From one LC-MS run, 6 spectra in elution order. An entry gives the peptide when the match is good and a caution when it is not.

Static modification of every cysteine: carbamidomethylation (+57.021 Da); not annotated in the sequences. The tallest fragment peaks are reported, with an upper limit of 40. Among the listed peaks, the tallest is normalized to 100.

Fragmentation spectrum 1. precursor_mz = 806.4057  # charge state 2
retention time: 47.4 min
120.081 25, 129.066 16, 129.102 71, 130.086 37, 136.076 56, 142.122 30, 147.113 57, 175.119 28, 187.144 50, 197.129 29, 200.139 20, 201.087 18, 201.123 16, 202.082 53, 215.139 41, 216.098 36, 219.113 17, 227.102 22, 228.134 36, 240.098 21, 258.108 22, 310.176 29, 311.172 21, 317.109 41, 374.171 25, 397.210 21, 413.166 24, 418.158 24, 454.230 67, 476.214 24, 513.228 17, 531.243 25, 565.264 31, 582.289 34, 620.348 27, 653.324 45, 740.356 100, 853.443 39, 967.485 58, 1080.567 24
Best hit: LTNSDINLSAQGSYK via the M+1 peak [99%]
PTMs: none
Molecular formula: C68H111N19O26
Observed mass: 1610.797 Da (M+1 peak)
Order not shown by the fragments: L1-T2, N3-D5
Ion assignments:
y1: 147.113
y2: 310.176
y3: 397.210
y4: 454.230
y5: 582.289
y6: 653.324
y7: 740.356
y8: 853.443
y9: 967.485
y10: 1080.567
b2: 215.139
b5: 531.243
y1-H2O: 129.102
y1-NH3: 130.086
y5-NH3: 565.264
b2-H2O: 197.129
b3-H2O: 311.172
b5-H2O: 513.228
a2: 187.144
int. IN-CO: 200.139
int. LS: 201.123
int. NS: 202.082
int. TN: 216.098
int. IN: 228.134
int. NSD: 317.109
int. TNSD: 418.158
imm(Y): 136.076

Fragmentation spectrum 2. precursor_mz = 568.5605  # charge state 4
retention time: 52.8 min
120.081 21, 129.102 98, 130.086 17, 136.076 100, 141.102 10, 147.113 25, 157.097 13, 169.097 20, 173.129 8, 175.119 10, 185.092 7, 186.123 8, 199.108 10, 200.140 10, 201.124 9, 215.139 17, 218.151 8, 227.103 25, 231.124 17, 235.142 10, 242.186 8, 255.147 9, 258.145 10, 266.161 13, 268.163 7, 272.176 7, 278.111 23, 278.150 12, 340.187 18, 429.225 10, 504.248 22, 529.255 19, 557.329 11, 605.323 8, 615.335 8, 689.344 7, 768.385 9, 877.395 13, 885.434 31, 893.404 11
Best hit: KHPEIYVYNLKPSGSPELAK via the M+1 peak [60%]
Observed mass: 2270.213 Da (M+1 peak)
Ion assignments:
y1: 147.113
y2: 218.151
y5: 557.329
b2: 266.161
y1-H2O: 129.102
y1-NH3: 130.086
y2-H2O: 200.140
y2-NH3: 201.124
int. PEI: 340.187
imm(Y): 136.076

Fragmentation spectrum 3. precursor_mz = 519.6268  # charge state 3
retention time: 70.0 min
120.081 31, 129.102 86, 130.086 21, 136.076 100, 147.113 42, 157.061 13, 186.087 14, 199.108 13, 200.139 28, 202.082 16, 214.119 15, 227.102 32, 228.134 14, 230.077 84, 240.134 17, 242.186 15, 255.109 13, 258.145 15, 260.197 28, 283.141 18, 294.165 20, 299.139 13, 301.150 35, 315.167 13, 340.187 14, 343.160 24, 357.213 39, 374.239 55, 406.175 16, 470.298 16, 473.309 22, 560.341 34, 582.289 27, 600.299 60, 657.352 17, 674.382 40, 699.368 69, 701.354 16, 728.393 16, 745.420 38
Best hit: N(+0.98)NIKEVIANSVNLK [65%]; NN(+0.98)IKEVIANSVNLK [35%]
Observed mass: 1555.859 Da
Ion assignments, taking the likeliest candidate:
y1: 147.113
y2: 260.197
y3: 374.239
y4: 473.309
y5: 560.341
y6: 674.382
y7: 745.420
b2: 230.077
b3: 343.160
b5: 600.299
b6: 699.368
y1-H2O: 129.102
y1-NH3: 130.086
y2-H2O: 242.186
y3-NH3: 357.213
y6-NH3: 657.352
y7-NH3: 728.393
b5-H2O: 582.289
a2: 202.082
a3: 315.167
int. AN: 186.087
int. NI-CO: 200.139
int. VN: 214.119
int. NI: 228.134
int. KE-H2O: 240.134
int. KE: 258.145
int. NSV-H2O: 283.141
int. NSV: 301.150
int. IKEV: 470.298

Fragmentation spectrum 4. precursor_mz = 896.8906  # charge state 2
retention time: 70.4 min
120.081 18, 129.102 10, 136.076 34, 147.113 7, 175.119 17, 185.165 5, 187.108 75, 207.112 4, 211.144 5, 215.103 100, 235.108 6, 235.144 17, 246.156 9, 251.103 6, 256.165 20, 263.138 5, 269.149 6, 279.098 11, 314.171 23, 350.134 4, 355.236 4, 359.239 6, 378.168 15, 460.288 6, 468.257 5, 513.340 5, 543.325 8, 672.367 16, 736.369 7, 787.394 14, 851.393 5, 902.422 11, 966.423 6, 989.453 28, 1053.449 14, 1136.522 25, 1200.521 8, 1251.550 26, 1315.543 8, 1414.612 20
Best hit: DVVYDFSDDEM(+15.99)TLAR via the M+1 peak [99%]
PTMs: oxidation on M11
Molecular formula: C76H114N18O30S
Observed mass: 1791.767 Da (M+1 peak)
Order not shown by the fragments: D1-V2, E10-M11
Ion assignments:
y1: 175.119
y2: 246.156
y3: 359.239
y4: 460.288
y6: 736.369
y7: 851.393
y8: 966.423
y9: 1053.449
y10: 1200.521
y11: 1315.543
b2: 215.103
b3: 314.171
y5-CH4SO: 543.325
y6-CH4SO: 672.367
y7-CH4SO: 787.394
y8-CH4SO: 902.422
y9-CH4SO: 989.453
y10-CH4SO: 1136.522
y11-CH4SO: 1251.550
y12-CH4SO: 1414.612
a2: 187.108
int. FS-CO: 207.112
int. FS: 235.108
int. VY-CO: 235.144
int. YD-CO: 251.103
int. VY: 263.138
int. YD: 279.098
int. DFS: 350.134
int. VYD: 378.168
imm(F): 120.081
imm(Y): 136.076

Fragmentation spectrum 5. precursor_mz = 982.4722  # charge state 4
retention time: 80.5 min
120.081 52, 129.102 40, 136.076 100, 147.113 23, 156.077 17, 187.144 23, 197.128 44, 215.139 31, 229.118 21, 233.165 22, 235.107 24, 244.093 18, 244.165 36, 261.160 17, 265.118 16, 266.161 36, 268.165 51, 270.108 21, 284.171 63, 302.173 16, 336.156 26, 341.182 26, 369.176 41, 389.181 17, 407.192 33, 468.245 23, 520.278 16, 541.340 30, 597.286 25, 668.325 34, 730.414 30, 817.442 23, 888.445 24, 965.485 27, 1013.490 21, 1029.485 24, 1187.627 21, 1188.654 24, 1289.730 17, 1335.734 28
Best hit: ITAYAPDGVVEAIEYTGEGFIMGVQFHPEMM(+15.99)AAVHK via the M+2 peak [20%]; ITAYAPDGVVEAIEYTGEGFIM(+15.99)GVQFHPEMMAAVHK via the M+2 peak [20%]; ITAYAPDGVVEAIEYTGEGFIMGVQFHPEM(+15.99)MAAVHK via the M+2 peak [20%]
Observed mass: 3925.860 Da (M+2 peak)
Ion assignments, taking the likeliest candidate:
y1: 147.113
y2: 284.171
y9: 1029.485
b2: 215.139
b5: 520.278
b9: 888.445
y1-H2O: 129.102
y2-H2O: 266.161
y9-CH4SO: 965.485
b2-H2O: 197.128
b3-H2O: 268.165
a2: 187.144
int. GEG: 244.093
int. PDG: 270.108
int. TAY: 336.156
int. PDGV: 369.176
int. TAYA: 407.192
int. PDGVV: 468.245
int. PDGVVE: 597.286
imm(F): 120.081
imm(Y): 136.076

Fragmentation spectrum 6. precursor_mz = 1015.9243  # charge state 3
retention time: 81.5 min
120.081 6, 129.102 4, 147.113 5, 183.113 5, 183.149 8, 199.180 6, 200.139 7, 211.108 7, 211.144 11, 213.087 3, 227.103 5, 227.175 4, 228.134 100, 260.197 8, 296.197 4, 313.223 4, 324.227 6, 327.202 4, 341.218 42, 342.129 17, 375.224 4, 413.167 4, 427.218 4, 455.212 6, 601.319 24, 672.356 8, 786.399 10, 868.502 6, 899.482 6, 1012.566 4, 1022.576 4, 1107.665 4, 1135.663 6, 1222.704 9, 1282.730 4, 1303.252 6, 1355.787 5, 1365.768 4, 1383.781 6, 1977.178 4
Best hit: LNIVPLSGRPIFPGIFTPLLINAPEDIK via the M+1 peak [90%]
PTMs: none
Molecular formula: C145H234N34O37
Observed mass: 3044.751 Da (M+1 peak)
Order not shown by the fragments: L1-N2, P5-T17, P18-L19, P24-E25
Ion assignments:
y1: 147.113
y2: 260.197
y3: 375.224
y5: 601.319
y6: 672.356
y7: 786.399
y8: 899.482
y9: 1012.566
y11: 1222.704
y24 2+: 1303.252
b2: 228.134
b3: 341.218
y1-H2O: 129.102
b2-NH3: 211.108
a2: 200.139
a3: 313.223
int. PL-CO: 183.149
int. LL-CO: 199.180
int. PL: 211.144
int. PE: 227.103
int. LL: 227.175
int. PLL: 324.227
int. NIV: 327.202
int. PED: 342.129
int. APED: 413.167
int. PEDI: 455.212
imm(F): 120.081

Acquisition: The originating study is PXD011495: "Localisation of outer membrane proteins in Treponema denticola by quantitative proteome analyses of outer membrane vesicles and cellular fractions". The sample was sourced from Treponema denticola ATCC 35405. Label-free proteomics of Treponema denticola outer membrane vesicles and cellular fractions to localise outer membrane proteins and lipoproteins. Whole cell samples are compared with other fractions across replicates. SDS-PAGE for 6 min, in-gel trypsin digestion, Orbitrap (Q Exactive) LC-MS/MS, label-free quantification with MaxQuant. Experimental condition: strain: ATCC 35405. Protein digestion was performed with trypsin. The experiment used Q Exactive as its mass spectrometer.